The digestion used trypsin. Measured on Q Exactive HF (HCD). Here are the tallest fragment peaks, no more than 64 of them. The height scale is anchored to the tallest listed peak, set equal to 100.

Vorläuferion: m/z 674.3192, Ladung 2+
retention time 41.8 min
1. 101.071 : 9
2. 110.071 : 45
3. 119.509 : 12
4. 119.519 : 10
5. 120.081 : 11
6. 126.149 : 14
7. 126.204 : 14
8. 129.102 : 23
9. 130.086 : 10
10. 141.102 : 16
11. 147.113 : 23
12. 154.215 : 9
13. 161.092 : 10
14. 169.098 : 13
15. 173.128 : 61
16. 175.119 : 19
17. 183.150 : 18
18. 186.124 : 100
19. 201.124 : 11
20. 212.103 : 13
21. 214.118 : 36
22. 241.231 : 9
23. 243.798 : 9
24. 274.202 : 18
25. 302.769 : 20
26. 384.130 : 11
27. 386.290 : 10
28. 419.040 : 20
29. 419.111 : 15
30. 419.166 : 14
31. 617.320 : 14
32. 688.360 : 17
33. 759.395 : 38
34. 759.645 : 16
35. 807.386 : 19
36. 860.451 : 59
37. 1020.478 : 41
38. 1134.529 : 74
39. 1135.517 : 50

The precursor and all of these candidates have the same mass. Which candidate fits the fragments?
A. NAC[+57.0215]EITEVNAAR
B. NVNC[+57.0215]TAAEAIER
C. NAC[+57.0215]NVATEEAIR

B

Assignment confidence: firm, 99%
Identified fragments: y_1 (175.119) | a_2 (186.124) | b_2 (214.118) | y_5 (617.320) | y_6 (688.360) | y_7 (759.395) | y_8 (860.451) | y_9 (1020.478) | y_10 (1134.529)